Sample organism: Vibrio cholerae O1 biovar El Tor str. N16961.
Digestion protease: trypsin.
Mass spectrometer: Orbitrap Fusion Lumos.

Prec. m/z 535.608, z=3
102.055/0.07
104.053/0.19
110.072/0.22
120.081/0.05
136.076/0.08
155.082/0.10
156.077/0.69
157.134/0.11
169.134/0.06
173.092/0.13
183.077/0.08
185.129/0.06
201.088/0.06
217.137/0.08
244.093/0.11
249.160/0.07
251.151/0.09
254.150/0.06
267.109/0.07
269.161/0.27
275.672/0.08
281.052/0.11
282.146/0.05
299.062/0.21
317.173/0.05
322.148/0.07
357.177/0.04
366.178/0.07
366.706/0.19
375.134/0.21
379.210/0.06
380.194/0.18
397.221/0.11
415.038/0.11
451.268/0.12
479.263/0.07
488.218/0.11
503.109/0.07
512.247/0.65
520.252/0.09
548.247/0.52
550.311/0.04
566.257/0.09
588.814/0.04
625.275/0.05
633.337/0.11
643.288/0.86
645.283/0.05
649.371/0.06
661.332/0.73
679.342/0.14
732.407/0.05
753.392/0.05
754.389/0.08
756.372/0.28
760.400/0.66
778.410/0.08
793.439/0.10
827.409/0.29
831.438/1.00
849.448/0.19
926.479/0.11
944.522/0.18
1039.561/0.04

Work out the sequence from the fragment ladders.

With a charge of 3+, the precursor at m/z 535.608 amounts to 1603.802 Da as a neutral molecule.

y ions read from the C-terminal end; the starting point is water plus a proton (19.018):
y1 156.077: +137.059 = H
y2 269.161: +113.084 = L/I
y3 397.221: +128.060 = Q
y4 512.247: +115.026 = D
y5 643.288: +131.041 = M
y6 756.372: +113.084 = L/I
y7 827.409: +71.037 = A
y8 926.479: +99.070 = V
y9 1039.561: +113.082 = L/I
Last y ion to MH+: 565.25 = an unread stretch

b ions, from the N-terminus, starting at a proton (1.007):
b2 201.088: +200.081 = possibly A + E (order not shown)
b ion 566.257: +365.169 = an unread stretch
b ion 679.342: +113.085 = L/I
b ion 778.410: +99.068 = V
b ion 849.448: +71.038 = A

Putting the steps together: <gap 200.081><gap 365.169>LVALMDQLH. This is not a full sequence. L = Leu or Ile.

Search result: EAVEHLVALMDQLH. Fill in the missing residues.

200.081 Da is EA, whose residues add up to 200.080.
365.169 Da is VEH, whose residues add up to 365.170.
Its calculated mass is 1603.803 Da, and the precursor gives 1603.802.

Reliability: secure, 99%
Peak labels: a1 = 102.06; M immonium = 104.05; H immonium = 110.07; y1 = 156.08; int(AL-CO) = 157.13; a2 = 173.09; b2-H2O = 183.08; int(AL) = 185.13; b2 = 201.09; int(DQ) = 244.09; y2-H2O = 251.15; int(EH) = 267.11; y2 = 269.16; b3-H2O = 282.15; y5++ = 322.15; int(DQL) = 357.18; int(VEH) = 366.18; int(MDQ) = 375.13; y3-H2O = 379.21; y3-NH3 = 380.19; y3 = 397.22; int(VEHL) = 479.26; int(LMDQ) = 488.22; y4 = 512.25; b5-H2O = 548.25; b5 = 566.26; y10++ = 588.81; y5-H2O = 625.28; y5 = 643.29; b6-H2O = 661.33; b6 = 679.34; y6 = 756.37; b7-H2O = 760.40; b7 = 778.41; y7 = 827.41; b8-H2O = 831.44; b8 = 849.45; y8 = 926.48; b9-H2O = 944.52; y9 = 1039.56